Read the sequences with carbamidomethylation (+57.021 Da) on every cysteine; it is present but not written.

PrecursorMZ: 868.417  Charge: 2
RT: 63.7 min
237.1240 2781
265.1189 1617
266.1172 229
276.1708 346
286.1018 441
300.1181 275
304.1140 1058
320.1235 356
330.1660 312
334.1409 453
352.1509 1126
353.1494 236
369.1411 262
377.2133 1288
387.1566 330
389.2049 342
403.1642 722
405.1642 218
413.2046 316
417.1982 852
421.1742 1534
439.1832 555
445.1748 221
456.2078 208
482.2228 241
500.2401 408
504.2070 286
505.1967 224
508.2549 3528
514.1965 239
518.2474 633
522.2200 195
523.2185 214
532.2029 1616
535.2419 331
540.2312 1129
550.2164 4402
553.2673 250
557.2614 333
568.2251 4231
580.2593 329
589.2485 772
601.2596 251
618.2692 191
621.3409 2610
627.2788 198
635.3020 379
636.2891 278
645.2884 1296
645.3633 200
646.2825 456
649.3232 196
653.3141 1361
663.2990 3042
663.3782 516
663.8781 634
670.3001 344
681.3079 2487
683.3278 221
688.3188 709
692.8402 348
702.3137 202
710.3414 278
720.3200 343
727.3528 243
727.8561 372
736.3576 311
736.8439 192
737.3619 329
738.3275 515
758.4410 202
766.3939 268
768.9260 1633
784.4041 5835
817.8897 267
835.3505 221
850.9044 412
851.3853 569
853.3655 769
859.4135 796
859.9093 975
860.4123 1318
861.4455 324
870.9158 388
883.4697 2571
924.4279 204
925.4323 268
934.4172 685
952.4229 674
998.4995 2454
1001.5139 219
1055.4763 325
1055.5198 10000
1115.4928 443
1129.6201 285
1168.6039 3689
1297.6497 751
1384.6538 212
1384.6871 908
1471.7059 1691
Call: TYSSEIGDVYIMTTR (confidence 99%)
Mods: none | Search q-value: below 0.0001 | Neutral mass: 1734.819 Da | Stretches of unproven order: T14-R15
Peak labels: 237.12 -> a2, 265.12 -> b2, 276.17 -> y2, 286.10 -> int. SSE-H2O, 304.11 -> int. SSE, 330.17 -> int. SEI, 334.14 -> b3-H2O, 352.15 -> b3, 377.21 -> y3, 417.20 -> int. SSEI, 421.17 -> b4-H2O, 439.18 -> b4, 508.25 -> y4, 540.23 -> a5, 550.22 -> b5-H2O, 568.23 -> b5, 621.34 -> y5, 649.32 -> y11++, 653.31 -> a6, 663.30 -> b6-H2O, 681.31 -> b6, 692.84 -> y12++, 720.32 -> b7-H2O, 727.35 -> y13-H2O++, 727.86 -> y13-NH3++, 736.36 -> y13++, 738.33 -> b7, 766.39 -> y6-H2O, 784.40 -> y6, 817.89 -> y14++, 835.35 -> b8-H2O, 853.37 -> b8, 859.41 -> precursor-H2O++, 859.91 -> precursor-NH3++, 860.41 -> precursor-NH3++ M+1, 883.47 -> y7, 924.43 -> a9, 934.42 -> b9-H2O, 952.42 -> b9, 998.50 -> y8, 1055.52 -> y9, 1115.49 -> b10, 1168.60 -> y10, 1297.65 -> y11, 1384.69 -> y12, 1471.71 -> y13

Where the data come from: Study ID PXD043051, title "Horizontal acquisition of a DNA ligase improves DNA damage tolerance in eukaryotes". Material from Adineta vaga was analysed. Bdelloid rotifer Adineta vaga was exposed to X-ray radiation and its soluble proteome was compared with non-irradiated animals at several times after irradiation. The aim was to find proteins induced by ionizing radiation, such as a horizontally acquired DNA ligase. Sample details: material: whole animal soluble protein extract. The sample was digested using trypsin. These spectra were measured on timsTOF Pro.